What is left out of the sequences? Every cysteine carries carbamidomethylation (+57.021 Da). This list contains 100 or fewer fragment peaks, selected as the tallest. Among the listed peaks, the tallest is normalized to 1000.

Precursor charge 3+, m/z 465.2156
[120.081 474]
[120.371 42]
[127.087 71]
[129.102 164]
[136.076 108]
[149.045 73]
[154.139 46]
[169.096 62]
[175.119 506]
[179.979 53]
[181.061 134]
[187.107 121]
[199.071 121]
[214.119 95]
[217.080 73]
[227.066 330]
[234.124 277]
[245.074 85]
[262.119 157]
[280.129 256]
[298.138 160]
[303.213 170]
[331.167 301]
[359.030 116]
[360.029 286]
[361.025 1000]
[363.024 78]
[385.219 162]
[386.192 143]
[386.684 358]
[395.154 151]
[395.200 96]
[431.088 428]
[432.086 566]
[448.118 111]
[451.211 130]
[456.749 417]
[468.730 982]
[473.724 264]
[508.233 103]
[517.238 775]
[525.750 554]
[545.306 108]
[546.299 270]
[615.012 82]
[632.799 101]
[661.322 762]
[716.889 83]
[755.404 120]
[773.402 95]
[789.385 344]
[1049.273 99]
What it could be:
- EDVNFQDNEKR, 0.99
Modified residues: none; Molecular formula: C57H88N18O23; Intensity explained: 54%; Cleavages seen: 9 of 10; Protein: Serine/threonine-protein phosphatase 6 regulatory ankyrin repeat subunit A (ANKRD28, O15084); Observed mass: 1392.625 Da; Residues whose order the peaks leave open: N8-E9
What each peak is: {"175.119": "y1", "303.213": "y2", "546.299": "y4", "661.322": "y5", "331.167": "y5++", "789.385": "y6", "395.200": "y6++", "468.730": "y7++", "525.750": "y8++", "632.799": "y10++", "245.074": "b2", "386.192": "y6-H2O++", "386.684": "y6-NH3++", "517.238": "y8-NH3++", "227.066": "b2-H2O", "217.080": "a2", "214.119": "internal VN", "234.124": "internal NF-CO", "262.119": "internal NF", "120.081": "imm. F"}

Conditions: The sample was obtained from Homo sapiens. Protease for the digest: trypsin. The spectra were recorded with HCD fragmentation.